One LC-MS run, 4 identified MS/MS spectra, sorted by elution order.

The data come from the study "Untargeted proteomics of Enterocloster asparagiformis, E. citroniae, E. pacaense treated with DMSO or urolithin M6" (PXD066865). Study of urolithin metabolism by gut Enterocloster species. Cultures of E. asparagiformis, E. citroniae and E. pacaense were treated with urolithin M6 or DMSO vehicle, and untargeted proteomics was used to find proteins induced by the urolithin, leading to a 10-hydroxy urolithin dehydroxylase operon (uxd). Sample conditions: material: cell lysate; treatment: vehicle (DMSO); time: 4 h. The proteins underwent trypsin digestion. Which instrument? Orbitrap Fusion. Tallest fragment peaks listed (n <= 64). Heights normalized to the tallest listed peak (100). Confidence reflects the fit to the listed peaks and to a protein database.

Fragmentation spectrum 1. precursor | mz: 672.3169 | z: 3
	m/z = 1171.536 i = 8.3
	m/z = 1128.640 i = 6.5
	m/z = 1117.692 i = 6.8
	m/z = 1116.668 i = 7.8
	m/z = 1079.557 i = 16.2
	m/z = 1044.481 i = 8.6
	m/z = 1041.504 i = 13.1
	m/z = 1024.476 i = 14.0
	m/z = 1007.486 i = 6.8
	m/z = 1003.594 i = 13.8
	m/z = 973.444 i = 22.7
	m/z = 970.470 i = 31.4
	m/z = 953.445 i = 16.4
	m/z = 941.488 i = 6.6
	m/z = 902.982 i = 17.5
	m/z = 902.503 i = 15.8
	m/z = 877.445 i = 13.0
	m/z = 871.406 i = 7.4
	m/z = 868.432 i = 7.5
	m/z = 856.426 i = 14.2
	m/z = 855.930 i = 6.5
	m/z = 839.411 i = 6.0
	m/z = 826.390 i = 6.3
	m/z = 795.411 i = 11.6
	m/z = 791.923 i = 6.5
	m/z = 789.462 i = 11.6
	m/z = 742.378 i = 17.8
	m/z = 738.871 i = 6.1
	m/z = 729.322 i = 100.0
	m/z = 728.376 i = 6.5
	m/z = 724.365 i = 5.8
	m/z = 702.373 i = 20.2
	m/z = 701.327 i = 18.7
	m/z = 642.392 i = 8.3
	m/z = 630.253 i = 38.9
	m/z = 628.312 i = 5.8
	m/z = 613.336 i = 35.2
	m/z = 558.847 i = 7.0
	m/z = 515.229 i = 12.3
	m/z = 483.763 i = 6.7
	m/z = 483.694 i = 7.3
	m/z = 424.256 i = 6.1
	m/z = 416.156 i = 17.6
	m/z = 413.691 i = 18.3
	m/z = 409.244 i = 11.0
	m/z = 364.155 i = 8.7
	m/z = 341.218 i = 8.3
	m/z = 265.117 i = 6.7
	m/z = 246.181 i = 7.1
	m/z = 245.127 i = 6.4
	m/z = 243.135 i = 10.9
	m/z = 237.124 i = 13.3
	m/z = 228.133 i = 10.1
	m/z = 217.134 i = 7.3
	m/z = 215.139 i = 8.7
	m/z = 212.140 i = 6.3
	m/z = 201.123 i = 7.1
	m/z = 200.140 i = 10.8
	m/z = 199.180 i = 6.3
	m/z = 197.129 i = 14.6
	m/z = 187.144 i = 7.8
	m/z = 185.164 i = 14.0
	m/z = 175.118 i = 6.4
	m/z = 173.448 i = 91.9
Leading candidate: DYHVDVPFANNEGFYVK at M+1 (confidence 0.99)
Fragment assignments:
	m/z = 1171.536 i = 8.3 label = y10-NH3
	m/z = 1128.640 i = 6.5 label = none
	m/z = 1117.692 i = 6.8 label = none
	m/z = 1116.668 i = 7.8 label = none
	m/z = 1079.557 i = 16.2 label = none
	m/z = 1044.481 i = 8.6 label = b9
	m/z = 1041.504 i = 13.1 label = y9
	m/z = 1024.476 i = 14.0 label = y9-NH3
	m/z = 1007.486 i = 6.8 label = none
	m/z = 1003.594 i = 13.8 label = none
	m/z = 973.444 i = 22.7 label = b8
	m/z = 970.470 i = 31.4 label = y8
	m/z = 953.445 i = 16.4 label = y8-NH3
	m/z = 941.488 i = 6.6 label = none
	m/z = 902.982 i = 17.5 label = none
	m/z = 902.503 i = 15.8 label = none
	m/z = 877.445 i = 13.0 label = none
	m/z = 871.406 i = 7.4 label = none
	m/z = 868.432 i = 7.5 label = y15^2+
	m/z = 856.426 i = 14.2 label = y7
	m/z = 855.930 i = 6.5 label = none
	m/z = 839.411 i = 6.0 label = none
	m/z = 826.390 i = 6.3 label = none
	m/z = 795.411 i = 11.6 label = none
	m/z = 791.923 i = 6.5 label = none
	m/z = 789.462 i = 11.6 label = none
	m/z = 742.378 i = 17.8 label = y6
	m/z = 738.871 i = 6.1 label = none
	m/z = 729.322 i = 100.0 label = b6
	m/z = 728.376 i = 6.5 label = none
	m/z = 724.365 i = 5.8 label = y6-H2O
	m/z = 702.373 i = 20.2 label = none
	m/z = 701.327 i = 18.7 label = a6
	m/z = 642.392 i = 8.3 label = none
	m/z = 630.253 i = 38.9 label = b5
	m/z = 628.312 i = 5.8 label = none
	m/z = 613.336 i = 35.2 label = y5
	m/z = 558.847 i = 7.0 label = none
	m/z = 515.229 i = 12.3 label = b4
	m/z = 483.763 i = 6.7 label = none
	m/z = 483.694 i = 7.3 label = none
	m/z = 424.256 i = 6.1 label = none
	m/z = 416.156 i = 17.6 label = b3
	m/z = 413.691 i = 18.3 label = b7^2+
	m/z = 409.244 i = 11.0 label = y3
	m/z = 364.155 i = 8.7 label = none
	m/z = 341.218 i = 8.3 label = none
	m/z = 265.117 i = 6.7 label = none
	m/z = 246.181 i = 7.1 label = y2
	m/z = 245.127 i = 6.4 label = internal-PF
	m/z = 243.135 i = 10.9 label = none
	m/z = 237.124 i = 13.3 label = none
	m/z = 228.133 i = 10.1 label = none
	m/z = 217.134 i = 7.3 label = internal-PF-CO
	m/z = 215.139 i = 8.7 label = none
	m/z = 212.140 i = 6.3 label = none
	m/z = 201.123 i = 7.1 label = none
	m/z = 200.140 i = 10.8 label = none
	m/z = 199.180 i = 6.3 label = none
	m/z = 197.129 i = 14.6 label = internal-VP
	m/z = 187.144 i = 7.8 label = none
	m/z = 185.164 i = 14.0 label = none
	m/z = 175.118 i = 6.4 label = none
	m/z = 173.448 i = 91.9 label = none

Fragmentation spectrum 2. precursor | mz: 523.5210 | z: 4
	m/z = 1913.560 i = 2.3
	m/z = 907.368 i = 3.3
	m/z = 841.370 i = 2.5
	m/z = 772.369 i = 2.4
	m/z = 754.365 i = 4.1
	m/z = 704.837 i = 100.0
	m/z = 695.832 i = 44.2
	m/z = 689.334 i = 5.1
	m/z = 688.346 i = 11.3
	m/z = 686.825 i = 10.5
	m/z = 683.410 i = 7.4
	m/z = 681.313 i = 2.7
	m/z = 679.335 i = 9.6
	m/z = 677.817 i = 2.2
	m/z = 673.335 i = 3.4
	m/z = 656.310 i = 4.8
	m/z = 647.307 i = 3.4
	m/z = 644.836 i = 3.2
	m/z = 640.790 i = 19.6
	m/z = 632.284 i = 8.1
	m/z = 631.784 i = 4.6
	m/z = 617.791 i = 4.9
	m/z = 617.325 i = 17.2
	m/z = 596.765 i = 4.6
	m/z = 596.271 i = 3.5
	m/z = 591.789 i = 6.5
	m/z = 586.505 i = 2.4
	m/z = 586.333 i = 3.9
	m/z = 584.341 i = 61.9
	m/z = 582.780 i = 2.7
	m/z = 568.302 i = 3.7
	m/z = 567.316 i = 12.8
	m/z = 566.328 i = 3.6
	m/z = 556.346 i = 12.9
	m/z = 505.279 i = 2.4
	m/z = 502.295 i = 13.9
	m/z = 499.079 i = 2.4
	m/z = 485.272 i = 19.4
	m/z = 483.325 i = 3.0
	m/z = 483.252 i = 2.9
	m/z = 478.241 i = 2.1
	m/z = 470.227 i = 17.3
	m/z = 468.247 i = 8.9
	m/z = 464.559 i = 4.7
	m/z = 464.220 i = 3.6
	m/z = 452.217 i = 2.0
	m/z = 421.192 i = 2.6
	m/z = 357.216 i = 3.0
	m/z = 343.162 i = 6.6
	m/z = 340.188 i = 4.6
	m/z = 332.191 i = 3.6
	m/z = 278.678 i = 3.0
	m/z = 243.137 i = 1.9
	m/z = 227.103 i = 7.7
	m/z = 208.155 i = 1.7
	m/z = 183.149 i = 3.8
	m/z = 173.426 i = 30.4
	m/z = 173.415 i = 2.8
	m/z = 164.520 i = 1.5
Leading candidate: KIDQVVPEIIDSVDGLNAK + a calcium ion in place of two protons (+37.947 Da) (site open) (confidence 0.90)
Fragment assignments:
	m/z = 1913.560 i = 2.3 label = none
	m/z = 907.368 i = 3.3 label = none
	m/z = 841.370 i = 2.5 label = none
	m/z = 772.369 i = 2.4 label = none
	m/z = 754.365 i = 4.1 label = y14^2+
	m/z = 704.837 i = 100.0 label = y13^2+
	m/z = 695.832 i = 44.2 label = y13-H2O^2+
	m/z = 689.334 i = 5.1 label = none
	m/z = 688.346 i = 11.3 label = b12^2+
	m/z = 686.825 i = 10.5 label = none
	m/z = 683.410 i = 7.4 label = b6
	m/z = 681.313 i = 2.7 label = none
	m/z = 679.335 i = 9.6 label = b12-H2O^2+
	m/z = 677.817 i = 2.2 label = none
	m/z = 673.335 i = 3.4 label = none
	m/z = 656.310 i = 4.8 label = y12^2+
	m/z = 647.307 i = 3.4 label = y12-H2O^2+
	m/z = 644.836 i = 3.2 label = b11^2+
	m/z = 640.790 i = 19.6 label = none
	m/z = 632.284 i = 8.1 label = none
	m/z = 631.784 i = 4.6 label = none
	m/z = 617.791 i = 4.9 label = none
	m/z = 617.325 i = 17.2 label = y6
	m/z = 596.765 i = 4.6 label = none
	m/z = 596.271 i = 3.5 label = none
	m/z = 591.789 i = 6.5 label = y11^2+
	m/z = 586.505 i = 2.4 label = none
	m/z = 586.333 i = 3.9 label = none
	m/z = 584.341 i = 61.9 label = b5
	m/z = 582.780 i = 2.7 label = y11-H2O^2+
	m/z = 568.302 i = 3.7 label = none
	m/z = 567.316 i = 12.8 label = b5-NH3
	m/z = 566.328 i = 3.6 label = b5-H2O
	m/z = 556.346 i = 12.9 label = a5
	m/z = 505.279 i = 2.4 label = none
	m/z = 502.295 i = 13.9 label = y5
	m/z = 499.079 i = 2.4 label = none
	m/z = 485.272 i = 19.4 label = b4
	m/z = 483.325 i = 3.0 label = none
	m/z = 483.252 i = 2.9 label = none
	m/z = 478.241 i = 2.1 label = none
	m/z = 470.227 i = 17.3 label = none
	m/z = 468.247 i = 8.9 label = b4-NH3
	m/z = 464.559 i = 4.7 label = none
	m/z = 464.220 i = 3.6 label = none
	m/z = 452.217 i = 2.0 label = none
	m/z = 421.192 i = 2.6 label = none
	m/z = 357.216 i = 3.0 label = b3
	m/z = 343.162 i = 6.6 label = internal-DQV
	m/z = 340.188 i = 4.6 label = b3-NH3
	m/z = 332.191 i = 3.6 label = y3
	m/z = 278.678 i = 3.0 label = none
	m/z = 243.137 i = 1.9 label = b4^2+
	m/z = 227.103 i = 7.7 label = internal-PE
	m/z = 208.155 i = 1.7 label = none
	m/z = 183.149 i = 3.8 label = none
	m/z = 173.426 i = 30.4 label = none
	m/z = 173.415 i = 2.8 label = none
	m/z = 164.520 i = 1.5 label = none

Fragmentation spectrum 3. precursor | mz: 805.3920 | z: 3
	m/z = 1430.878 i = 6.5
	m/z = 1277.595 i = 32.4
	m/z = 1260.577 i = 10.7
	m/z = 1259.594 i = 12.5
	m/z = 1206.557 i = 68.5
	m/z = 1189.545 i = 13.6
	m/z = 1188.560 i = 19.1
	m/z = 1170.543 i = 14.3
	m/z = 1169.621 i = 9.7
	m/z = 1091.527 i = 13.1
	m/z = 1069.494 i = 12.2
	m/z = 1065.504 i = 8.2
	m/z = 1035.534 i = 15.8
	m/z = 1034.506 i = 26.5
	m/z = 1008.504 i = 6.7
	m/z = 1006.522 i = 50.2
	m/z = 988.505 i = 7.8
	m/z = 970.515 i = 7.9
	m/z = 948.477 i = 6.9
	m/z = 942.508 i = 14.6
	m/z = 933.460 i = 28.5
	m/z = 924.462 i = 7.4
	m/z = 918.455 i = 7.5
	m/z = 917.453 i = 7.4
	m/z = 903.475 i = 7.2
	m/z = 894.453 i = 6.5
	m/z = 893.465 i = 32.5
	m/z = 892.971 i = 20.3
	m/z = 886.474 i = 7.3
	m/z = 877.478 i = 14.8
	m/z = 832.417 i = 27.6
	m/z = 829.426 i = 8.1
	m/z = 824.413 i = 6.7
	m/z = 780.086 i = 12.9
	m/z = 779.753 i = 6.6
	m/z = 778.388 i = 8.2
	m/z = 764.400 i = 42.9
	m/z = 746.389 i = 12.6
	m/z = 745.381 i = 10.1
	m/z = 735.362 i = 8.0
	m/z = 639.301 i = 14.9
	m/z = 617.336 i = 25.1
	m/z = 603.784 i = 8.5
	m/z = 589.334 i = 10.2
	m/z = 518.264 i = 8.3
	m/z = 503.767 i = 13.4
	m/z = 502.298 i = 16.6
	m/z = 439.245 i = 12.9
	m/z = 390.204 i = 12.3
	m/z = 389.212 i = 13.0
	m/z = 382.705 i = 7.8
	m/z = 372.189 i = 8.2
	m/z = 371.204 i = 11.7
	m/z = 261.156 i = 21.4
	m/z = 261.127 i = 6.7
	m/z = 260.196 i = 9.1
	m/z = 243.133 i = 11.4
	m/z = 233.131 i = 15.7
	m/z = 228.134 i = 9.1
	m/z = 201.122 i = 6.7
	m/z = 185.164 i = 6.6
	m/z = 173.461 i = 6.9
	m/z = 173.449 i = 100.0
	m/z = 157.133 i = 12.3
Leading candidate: M[+15.9949]ISGLVFLEMAN[+0.9840]GTTSNEIQNK (confidence 0.90)
Fragment assignments:
	m/z = 1430.878 i = 6.5 label = none
	m/z = 1277.595 i = 32.4 label = y12
	m/z = 1260.577 i = 10.7 label = y12-NH3
	m/z = 1259.594 i = 12.5 label = y12-H2O
	m/z = 1206.557 i = 68.5 label = y11
	m/z = 1189.545 i = 13.6 label = y11-NH3
	m/z = 1188.560 i = 19.1 label = y11-H2O
	m/z = 1170.543 i = 14.3 label = none
	m/z = 1169.621 i = 9.7 label = none
	m/z = 1091.527 i = 13.1 label = y10
	m/z = 1069.494 i = 12.2 label = none
	m/z = 1065.504 i = 8.2 label = none
	m/z = 1035.534 i = 15.8 label = none
	m/z = 1034.506 i = 26.5 label = y9
	m/z = 1008.504 i = 6.7 label = none
	m/z = 1006.522 i = 50.2 label = b9
	m/z = 988.505 i = 7.8 label = b9-H2O
	m/z = 970.515 i = 7.9 label = none
	m/z = 948.477 i = 6.9 label = none
	m/z = 942.508 i = 14.6 label = none
	m/z = 933.460 i = 28.5 label = y8
	m/z = 924.462 i = 7.4 label = none
	m/z = 918.455 i = 7.5 label = none
	m/z = 917.453 i = 7.4 label = none
	m/z = 903.475 i = 7.2 label = none
	m/z = 894.453 i = 6.5 label = none
	m/z = 893.465 i = 32.5 label = none
	m/z = 892.971 i = 20.3 label = none
	m/z = 886.474 i = 7.3 label = none
	m/z = 877.478 i = 14.8 label = b8
	m/z = 832.417 i = 27.6 label = y7
	m/z = 829.426 i = 8.1 label = none
	m/z = 824.413 i = 6.7 label = none
	m/z = 780.086 i = 12.9 label = none
	m/z = 779.753 i = 6.6 label = none
	m/z = 778.388 i = 8.2 label = none
	m/z = 764.400 i = 42.9 label = b7
	m/z = 746.389 i = 12.6 label = b7-H2O
	m/z = 745.381 i = 10.1 label = y6
	m/z = 735.362 i = 8.0 label = none
	m/z = 639.301 i = 14.9 label = y12^2+
	m/z = 617.336 i = 25.1 label = b6
	m/z = 603.784 i = 8.5 label = y11^2+
	m/z = 589.334 i = 10.2 label = a6
	m/z = 518.264 i = 8.3 label = b5
	m/z = 503.767 i = 13.4 label = none
	m/z = 502.298 i = 16.6 label = y4
	m/z = 439.245 i = 12.9 label = none
	m/z = 390.204 i = 12.3 label = internal-FLE
	m/z = 389.212 i = 13.0 label = y3
	m/z = 382.705 i = 7.8 label = none
	m/z = 372.189 i = 8.2 label = y3-NH3
	m/z = 371.204 i = 11.7 label = y3-H2O
	m/z = 261.156 i = 21.4 label = y2
	m/z = 261.127 i = 6.7 label = b2
	m/z = 260.196 i = 9.1 label = none
	m/z = 243.133 i = 11.4 label = internal-LE
	m/z = 233.131 i = 15.7 label = a2
	m/z = 228.134 i = 9.1 label = none
	m/z = 201.122 i = 6.7 label = internal-IS
	m/z = 185.164 i = 6.6 label = none
	m/z = 173.461 i = 6.9 label = none
	m/z = 173.449 i = 100.0 label = none
	m/z = 157.133 i = 12.3 label = none

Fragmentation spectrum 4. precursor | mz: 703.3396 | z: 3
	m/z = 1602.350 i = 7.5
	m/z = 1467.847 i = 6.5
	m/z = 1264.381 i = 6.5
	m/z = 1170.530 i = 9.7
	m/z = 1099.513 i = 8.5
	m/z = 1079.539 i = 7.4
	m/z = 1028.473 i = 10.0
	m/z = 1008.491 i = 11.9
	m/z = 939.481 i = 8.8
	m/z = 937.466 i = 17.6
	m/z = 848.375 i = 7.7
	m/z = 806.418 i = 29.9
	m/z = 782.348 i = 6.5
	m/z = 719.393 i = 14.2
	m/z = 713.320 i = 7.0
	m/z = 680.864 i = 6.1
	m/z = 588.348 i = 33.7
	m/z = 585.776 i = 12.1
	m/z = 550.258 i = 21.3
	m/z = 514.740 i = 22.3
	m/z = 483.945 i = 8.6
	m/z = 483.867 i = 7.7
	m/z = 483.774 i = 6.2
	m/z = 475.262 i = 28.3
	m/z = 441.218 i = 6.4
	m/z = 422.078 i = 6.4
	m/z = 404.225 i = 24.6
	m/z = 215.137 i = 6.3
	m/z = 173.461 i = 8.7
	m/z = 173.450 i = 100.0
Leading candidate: MPDLNAASVEAAMSMIAGTAR at M+1 (confidence 0.90)
Fragment assignments:
	m/z = 1602.350 i = 7.5 label = none
	m/z = 1467.847 i = 6.5 label = none
	m/z = 1264.381 i = 6.5 label = none
	m/z = 1170.530 i = 9.7 label = b12
	m/z = 1099.513 i = 8.5 label = b11
	m/z = 1079.539 i = 7.4 label = y11
	m/z = 1028.473 i = 10.0 label = b10
	m/z = 1008.491 i = 11.9 label = y10
	m/z = 939.481 i = 8.8 label = none
	m/z = 937.466 i = 17.6 label = y9
	m/z = 848.375 i = 7.7 label = none
	m/z = 806.418 i = 29.9 label = y8
	m/z = 782.348 i = 6.5 label = b8-H2O
	m/z = 719.393 i = 14.2 label = y7
	m/z = 713.320 i = 7.0 label = b7
	m/z = 680.864 i = 6.1 label = none
	m/z = 588.348 i = 33.7 label = y6
	m/z = 585.776 i = 12.1 label = none
	m/z = 550.258 i = 21.3 label = none
	m/z = 514.740 i = 22.3 label = none
	m/z = 483.945 i = 8.6 label = none
	m/z = 483.867 i = 7.7 label = none
	m/z = 483.774 i = 6.2 label = none
	m/z = 475.262 i = 28.3 label = y5
	m/z = 441.218 i = 6.4 label = none
	m/z = 422.078 i = 6.4 label = none
	m/z = 404.225 i = 24.6 label = y4
	m/z = 215.137 i = 6.3 label = none
	m/z = 173.461 i = 8.7 label = none
	m/z = 173.450 i = 100.0 label = none